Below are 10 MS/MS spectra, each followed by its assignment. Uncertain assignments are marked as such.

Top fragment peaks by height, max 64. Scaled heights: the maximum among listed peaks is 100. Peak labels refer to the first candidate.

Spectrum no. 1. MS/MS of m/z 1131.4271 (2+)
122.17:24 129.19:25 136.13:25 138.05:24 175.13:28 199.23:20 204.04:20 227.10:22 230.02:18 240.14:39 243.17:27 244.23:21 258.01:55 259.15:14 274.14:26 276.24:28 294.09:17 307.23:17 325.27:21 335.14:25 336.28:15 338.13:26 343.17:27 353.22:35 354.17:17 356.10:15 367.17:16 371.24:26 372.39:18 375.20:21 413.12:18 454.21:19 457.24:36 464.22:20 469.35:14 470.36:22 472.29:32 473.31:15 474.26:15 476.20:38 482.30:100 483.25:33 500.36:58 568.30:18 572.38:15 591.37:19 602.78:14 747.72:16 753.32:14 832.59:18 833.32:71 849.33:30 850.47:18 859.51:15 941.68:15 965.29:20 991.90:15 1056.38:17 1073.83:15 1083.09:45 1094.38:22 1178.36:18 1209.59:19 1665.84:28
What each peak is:
| m/z | ion |
|---|---|
| 175.13 | y1 +R |
| 276.24 | y2 +T |
| 375.20 | y3 +V |
| 476.20 | y4 +T |
| 591.37 | y5 +D |
| 849.33 | y7 +EE |
| 833.32 | y14++ |
| 356.10 | b3 +S[Phospho]ST |
| 469.35 | b4 +L |
| 258.01 | b3-H3PO4 |
| 338.13 | b3-H2O |
| 371.24 | b4-H3PO4 |
| 500.36 | b5-H3PO4 |
| 227.10 | a2 |
| 850.47 | y7 13C |
Interpretation: S[Phospho]STLEPEDDDEDEEDTVTR (prob. 0.65) / SS[Phospho]TLEPEDDDEDEEDTVTR (prob. 0.20) / SST[Phospho]LEPEDDDEDEEDTVTR (prob. 0.10)
Localization is not certain.
Protein match: Protein eva-1 homolog B (EVA1B, Q9NVM1) | Organism: Homo sapiens

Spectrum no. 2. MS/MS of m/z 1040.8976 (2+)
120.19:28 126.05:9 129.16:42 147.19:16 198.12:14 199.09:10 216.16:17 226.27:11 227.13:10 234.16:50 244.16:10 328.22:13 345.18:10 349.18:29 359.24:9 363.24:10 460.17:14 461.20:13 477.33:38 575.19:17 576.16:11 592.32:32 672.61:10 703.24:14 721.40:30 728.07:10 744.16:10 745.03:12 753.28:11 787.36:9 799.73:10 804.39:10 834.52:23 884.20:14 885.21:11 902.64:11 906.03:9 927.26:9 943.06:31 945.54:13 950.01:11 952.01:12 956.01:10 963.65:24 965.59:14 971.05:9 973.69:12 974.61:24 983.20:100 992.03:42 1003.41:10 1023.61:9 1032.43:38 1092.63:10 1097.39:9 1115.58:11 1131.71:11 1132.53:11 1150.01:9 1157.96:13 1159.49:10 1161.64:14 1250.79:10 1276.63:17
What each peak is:
| m/z | ion |
|---|---|
| 147.19 | y1 +K |
| 234.16 | y2 +S |
| 349.18 | y3 +D |
| 477.33 | y4 +K |
| 592.32 | y5 +D |
| 721.40 | y6 +E |
| 834.52 | y7 +L |
| 963.65 | y8 +E |
| 1092.63 | y9 +E |
| 745.03 | y12++ +NDS[Phospho] |
| 216.16 | b2 +QS |
| 363.24 | b3 +F |
| 129.16 | y1-H2O |
| 945.54 | y8-H2O |
| 1161.64 | y10-H3PO4 |
| 1276.63 | y11-H3PO4 |
| 198.12 | b2-H2O |
| 345.18 | b3-H2O |
| 460.17 | b4-H2O |
| 575.19 | b5-H2O |
| 804.39 | b7-H2O |
| 992.03 | precursor-H3PO4++ |
| 120.19 | F immonium |
Interpretation: QSFDDNDS[Phospho]EELEDKDSK (prob. 0.98)
PTMs: phosphorylation on S8 | Monoisotopic mass: 2079.7794 Da | Precursor error: +0.6 ppm | Explained intensity: 47% | Bonds covered: 12 of 16 | Protein match: Eukaryotic translation initiation factor 5B (EIF5B, O60841) | Organism: Homo sapiens

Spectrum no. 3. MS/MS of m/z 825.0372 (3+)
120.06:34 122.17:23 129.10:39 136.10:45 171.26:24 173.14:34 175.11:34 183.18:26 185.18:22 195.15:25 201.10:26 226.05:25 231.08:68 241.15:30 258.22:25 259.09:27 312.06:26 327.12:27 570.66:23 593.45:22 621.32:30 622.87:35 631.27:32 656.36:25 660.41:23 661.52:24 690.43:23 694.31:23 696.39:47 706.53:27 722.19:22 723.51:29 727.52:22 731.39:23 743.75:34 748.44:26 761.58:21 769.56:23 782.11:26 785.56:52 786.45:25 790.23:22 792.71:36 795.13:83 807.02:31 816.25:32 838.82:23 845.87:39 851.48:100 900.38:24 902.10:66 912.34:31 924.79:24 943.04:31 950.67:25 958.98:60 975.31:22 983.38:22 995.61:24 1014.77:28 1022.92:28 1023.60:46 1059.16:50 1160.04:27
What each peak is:
| m/z | ion |
|---|---|
| 175.11 | y1 +R |
| 631.27 | y6 |
| 622.87 | y11++ |
| 696.39 | y12++ +F |
| 900.38 | y15++ +LQS[Phospho] |
| 782.11 | y20+++ |
| 259.09 | b2 +EE |
| 1014.77 | b17++ |
| 795.13 | y14-H3PO4++ |
| 851.48 | y15-H3PO4++ |
| 902.10 | y16-H3PO4++ |
| 958.98 | y17-H3PO4++ |
| 1023.60 | y18-H3PO4++ |
| 1059.16 | y19-H3PO4++ |
| 241.15 | b2-H2O |
| 312.06 | b3-H2O |
| 748.44 | b12-H2O++ |
| 231.08 | a2 |
| 792.71 | precursor-H3PO4+++ |
| 120.06 | F immonium |
Interpretation: EEAENTLQS[Phospho]FRQDVDNASLAR (prob. 0.98)
PTMs: phosphorylation on S9 | Monoisotopic mass: 2472.0918 Da | Precursor error: -0.8 ppm | Explained intensity: 42% | Bonds covered: 8 of 20 | Protein match: Vimentin (VIM, P08670) | Organism: Homo sapiens

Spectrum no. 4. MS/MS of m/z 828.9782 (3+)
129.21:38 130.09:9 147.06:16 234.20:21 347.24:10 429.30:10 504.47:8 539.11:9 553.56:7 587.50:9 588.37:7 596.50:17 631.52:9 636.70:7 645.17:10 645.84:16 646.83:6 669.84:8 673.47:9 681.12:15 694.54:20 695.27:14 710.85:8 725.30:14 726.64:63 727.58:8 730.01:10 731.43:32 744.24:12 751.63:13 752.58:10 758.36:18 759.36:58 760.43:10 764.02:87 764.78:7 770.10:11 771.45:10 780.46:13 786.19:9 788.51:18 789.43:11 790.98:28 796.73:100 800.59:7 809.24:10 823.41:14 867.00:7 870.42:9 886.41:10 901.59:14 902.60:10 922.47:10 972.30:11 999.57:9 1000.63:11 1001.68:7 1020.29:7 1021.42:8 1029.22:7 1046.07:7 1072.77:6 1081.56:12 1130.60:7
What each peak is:
| m/z | ion |
|---|---|
| 147.06 | y1 +K |
| 234.20 | y2 +S |
| 347.24 | y3 +L |
| 771.45 | y6 +S[Phospho]QE |
| 886.41 | y7 +D |
| 999.57 | y8 +I |
| 759.36 | y12++ |
| 1029.22 | y16++ |
| 429.30 | b4 |
| 725.30 | b6 +ES[Phospho] |
| 553.56 | b9++ +NEH |
| 636.70 | b10++ +S[Phospho] |
| 694.54 | b11++ +D |
| 744.24 | b12++ +V |
| 800.59 | b13++ +I |
| 129.21 | y1-H2O |
| 673.47 | y6-H3PO4 |
| 788.51 | y7-H3PO4 |
| 901.59 | y8-H3PO4 |
| 1000.63 | y9-H3PO4 |
| 1081.56 | y9-NH3 |
| 870.42 | b8-H3PO4 |
| 504.47 | b9-H3PO4++ |
| 645.17 | b11-H3PO4++ |
| 751.63 | b13-H3PO4++ or b18+++ |
| 780.46 | b19+++ or y19-H2O+++ |
| 796.73 | precursor-H3PO4+++ |
| 789.43 | y7-H3PO4 13C |
| 902.60 | y8-H3PO4 13C |
| 1001.68 | y9-H3PO4 13C |
Interpretation: KANDES[Phospho]NEHS[Phospho]DVIDS[Phospho]QELSK (prob. 0.99)
PTMs: phosphorylation on S6, phosphorylation on S10 and phosphorylation on S15 | Monoisotopic mass: 2483.9132 Da | Precursor error: -0.2 ppm | Explained intensity: 50% | Bonds covered: 12 of 19 | Protein match: Osteopontin (SPP1, P10451) | Organism: Homo sapiens

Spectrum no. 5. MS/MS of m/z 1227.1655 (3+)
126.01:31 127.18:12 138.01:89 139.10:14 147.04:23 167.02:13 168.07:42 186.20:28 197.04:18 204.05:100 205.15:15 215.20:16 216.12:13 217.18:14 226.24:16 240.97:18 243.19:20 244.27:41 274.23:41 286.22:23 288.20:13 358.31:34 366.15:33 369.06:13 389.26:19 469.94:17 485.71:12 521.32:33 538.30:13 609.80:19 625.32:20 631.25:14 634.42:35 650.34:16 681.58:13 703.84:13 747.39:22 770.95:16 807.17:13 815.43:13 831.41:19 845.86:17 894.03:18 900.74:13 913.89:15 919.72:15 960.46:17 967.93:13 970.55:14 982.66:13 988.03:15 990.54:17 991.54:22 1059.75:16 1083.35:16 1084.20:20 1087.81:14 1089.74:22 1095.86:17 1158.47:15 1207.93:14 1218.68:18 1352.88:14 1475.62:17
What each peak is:
| m/z | ion |
|---|---|
| 147.04 | y1 +K |
| 244.27 | y2 +P |
| 358.31 | y3 +N |
| 521.32 | y4 +Y |
| 634.42 | y5 +I |
| 990.54 | y8 +NEI |
| 288.20 | b3 +TGE |
| 831.41 | b7 |
| 960.46 | b8 +E |
| 1218.68 | b10 +EE |
| 609.80 | b10++ |
| 1475.62 | b12 +EQ |
| 226.24 | y2-H2O |
| 894.03 | b15-H2O++ |
| 389.26 | a4 |
Interpretation: TGEEREEEEEEQISESES[Phospho]EDEENEIIYNPK (prob. 0.40) / TGEEREEEEEEQIS[Phospho]ESESEDEENEIIYNPK (prob. 0.35) / TGEEREEEEEEQISES[Phospho]ESEDEENEIIYNPK (prob. 0.25)
Localization is not certain.
Protein match: Splicing factor 3A subunit 3 (SF3A3, Q12874) | Organism: Homo sapiens

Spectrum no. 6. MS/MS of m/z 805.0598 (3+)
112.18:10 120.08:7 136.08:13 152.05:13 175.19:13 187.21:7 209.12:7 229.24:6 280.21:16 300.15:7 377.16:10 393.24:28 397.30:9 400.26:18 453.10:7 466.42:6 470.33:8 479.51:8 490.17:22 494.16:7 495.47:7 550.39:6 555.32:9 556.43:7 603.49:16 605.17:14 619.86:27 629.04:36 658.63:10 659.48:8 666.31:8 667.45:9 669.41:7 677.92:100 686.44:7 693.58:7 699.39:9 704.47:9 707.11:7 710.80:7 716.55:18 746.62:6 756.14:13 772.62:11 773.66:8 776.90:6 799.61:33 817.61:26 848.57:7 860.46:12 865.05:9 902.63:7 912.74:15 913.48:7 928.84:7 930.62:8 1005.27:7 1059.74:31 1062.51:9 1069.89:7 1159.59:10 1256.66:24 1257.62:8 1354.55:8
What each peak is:
| m/z | ion |
|---|---|
| 175.19 | y1 +R |
| 377.16 | y3 +SD |
| 605.17 | y5 +DL |
| 704.47 | y6 +V |
| 1354.55 | y12 |
| 677.92 | y12++ |
| 280.21 | b3 +AAH |
| 393.24 | b4 +L |
| 603.49 | b6 +PL |
| 716.55 | b7 +L |
| 817.61 | b8 +T |
| 930.62 | b9 +I |
| 1059.74 | b10 +E |
| 686.44 | y6-H2O |
| 860.46 | y8-H3PO4 |
| 1159.59 | y11-H3PO4 |
| 1256.66 | y12-H3PO4 |
| 693.58 | y13-H3PO4++ |
| 902.63 | a9 |
| 490.17 | y4 or b5 |
| 629.04 | y12-H3PO4++ or y11++ |
| 1062.51 | y10-H3PO4 or b20++ |
Interpretation: AAHLPLLTIEPPSDSS[Phospho]VDLSDR (prob. 0.70) / AAHLPLLTIEPPSDS[Phospho]SVDLSDR (prob. 0.25)
Localization is not certain.
Protein match: IQ motif and SEC7 domain-containing protein 2 (IQSEC2, Q5JU85) | Organism: Homo sapiens

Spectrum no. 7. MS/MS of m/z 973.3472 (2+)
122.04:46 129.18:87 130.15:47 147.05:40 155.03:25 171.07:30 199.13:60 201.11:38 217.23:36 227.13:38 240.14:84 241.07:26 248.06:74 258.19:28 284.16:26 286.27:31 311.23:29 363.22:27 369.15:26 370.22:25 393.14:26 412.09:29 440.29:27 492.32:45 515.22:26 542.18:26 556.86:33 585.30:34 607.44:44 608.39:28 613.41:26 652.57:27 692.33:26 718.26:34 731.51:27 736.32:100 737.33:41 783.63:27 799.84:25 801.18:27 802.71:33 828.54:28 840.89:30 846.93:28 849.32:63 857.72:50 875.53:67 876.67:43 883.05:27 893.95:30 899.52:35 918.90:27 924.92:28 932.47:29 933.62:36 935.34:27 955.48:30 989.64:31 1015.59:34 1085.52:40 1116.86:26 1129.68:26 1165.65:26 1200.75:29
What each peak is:
| m/z | ion |
|---|---|
| 147.05 | y1 +K |
| 248.06 | y2 +T |
| 363.22 | y3 +D |
| 492.32 | y4 +E |
| 607.44 | y5 +D |
| 736.32 | y6 +E |
| 849.32 | y7 +I |
| 1165.65 | y10 +NTT |
| 217.23 | b2 +ES |
| 129.18 | y1-H2O |
| 932.47 | y8-H2O |
| 199.13 | b2-H2O |
| 286.27 | b3-H3PO4 |
| 737.33 | y6 13C |
Interpretation: ESS[Phospho]ES[Phospho]TNTTIEDEDTK (prob. 0.30) / ESSES[Phospho]T[Phospho]NTTIEDEDTK (prob. 0.15) / ES[Phospho]SES[Phospho]TNTTIEDEDTK (prob. 0.10) / ESS[Phospho]EST[Phospho]NTTIEDEDTK (prob. 0.10)
Localization is not certain.

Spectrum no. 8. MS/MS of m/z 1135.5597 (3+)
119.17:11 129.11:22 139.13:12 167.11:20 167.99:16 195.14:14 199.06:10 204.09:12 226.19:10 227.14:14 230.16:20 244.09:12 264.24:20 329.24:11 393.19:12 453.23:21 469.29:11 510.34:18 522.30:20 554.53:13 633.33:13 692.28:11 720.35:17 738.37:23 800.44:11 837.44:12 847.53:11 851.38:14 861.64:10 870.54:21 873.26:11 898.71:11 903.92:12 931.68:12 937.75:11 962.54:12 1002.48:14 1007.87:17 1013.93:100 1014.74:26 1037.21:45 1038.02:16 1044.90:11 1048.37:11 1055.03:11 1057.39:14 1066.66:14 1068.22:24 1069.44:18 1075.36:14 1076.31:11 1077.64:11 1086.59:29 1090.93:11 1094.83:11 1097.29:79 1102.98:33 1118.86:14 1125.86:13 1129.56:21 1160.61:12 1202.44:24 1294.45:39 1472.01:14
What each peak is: no ion series assigned
Interpretation: not identified

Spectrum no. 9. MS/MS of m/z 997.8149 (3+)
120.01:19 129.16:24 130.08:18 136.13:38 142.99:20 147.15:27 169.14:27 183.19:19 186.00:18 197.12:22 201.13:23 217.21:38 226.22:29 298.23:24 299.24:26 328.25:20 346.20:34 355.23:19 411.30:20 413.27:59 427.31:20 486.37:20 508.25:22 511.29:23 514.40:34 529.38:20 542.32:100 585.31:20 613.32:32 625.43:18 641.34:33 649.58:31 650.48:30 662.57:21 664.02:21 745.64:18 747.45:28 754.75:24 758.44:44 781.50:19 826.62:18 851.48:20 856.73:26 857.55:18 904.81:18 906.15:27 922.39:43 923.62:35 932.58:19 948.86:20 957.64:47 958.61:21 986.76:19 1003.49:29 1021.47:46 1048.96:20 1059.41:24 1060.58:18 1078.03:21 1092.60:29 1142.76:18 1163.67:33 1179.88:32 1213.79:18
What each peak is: no ion series assigned
Interpretation: not identified

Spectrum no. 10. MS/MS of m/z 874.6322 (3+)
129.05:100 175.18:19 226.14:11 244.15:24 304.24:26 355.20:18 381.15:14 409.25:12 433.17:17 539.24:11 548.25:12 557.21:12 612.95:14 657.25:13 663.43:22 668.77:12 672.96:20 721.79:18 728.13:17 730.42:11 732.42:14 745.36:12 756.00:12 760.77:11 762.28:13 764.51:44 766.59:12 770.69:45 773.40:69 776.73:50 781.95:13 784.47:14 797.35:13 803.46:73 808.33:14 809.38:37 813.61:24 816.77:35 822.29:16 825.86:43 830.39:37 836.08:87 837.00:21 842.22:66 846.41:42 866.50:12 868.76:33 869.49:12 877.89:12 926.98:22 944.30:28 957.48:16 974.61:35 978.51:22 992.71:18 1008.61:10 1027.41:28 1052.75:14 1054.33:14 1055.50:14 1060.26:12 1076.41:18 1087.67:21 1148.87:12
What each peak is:
| m/z | ion |
|---|---|
| 175.18 | y1 +R |
| 304.24 | y2 +E |
| 433.17 | y3 +E |
| 548.25 | y4 +D |
| 663.43 | y5 +D |
| 830.39 | y6 +S[Phospho] |
| 944.30 | y7 +N |
| 721.79 | y11++ |
| 816.77 | b19+++ |
| 732.42 | y6-H3PO4 |
| 846.41 | y7-H3PO4 |
| 974.61 | y8-H3PO4 |
| 1087.67 | y9-H3PO4 |
| 672.96 | y11-H3PO4++ |
| 730.42 | y12-H3PO4++ |
| 1076.41 | y17-H3PO4++ |
| 355.20 | b3-H2O |
| 557.21 | b5-H3PO4 |
| 842.22 | precursor-H3PO4+++ |
| 868.76 | precursor-H2O+++ |
Interpretation: EDKS[Phospho]DQS[Phospho]DDEKIQNS[Phospho]DDEER (prob. 0.99)
PTMs: phosphorylation on S4, phosphorylation on S7 and phosphorylation on S15 | Monoisotopic mass: 2620.8729 Da | Precursor error: +0.7 ppm | Explained intensity: 32% | Bonds covered: 8 of 19 | Protein match: RNA polymerase-associated protein LEO1 (LEO1, Q8WVC0) | Organism: Homo sapiens

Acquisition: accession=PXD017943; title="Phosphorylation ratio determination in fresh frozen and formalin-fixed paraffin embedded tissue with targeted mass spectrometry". Species: Homo sapiens. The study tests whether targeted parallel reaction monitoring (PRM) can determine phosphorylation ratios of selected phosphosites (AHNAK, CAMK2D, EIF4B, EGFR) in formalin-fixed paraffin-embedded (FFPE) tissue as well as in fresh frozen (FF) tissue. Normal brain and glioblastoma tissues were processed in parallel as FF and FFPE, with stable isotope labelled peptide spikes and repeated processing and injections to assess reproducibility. The instrument in this experiment was Orbitrap Fusion Lumos. Fragment m/z values are accurate only to about 0.5.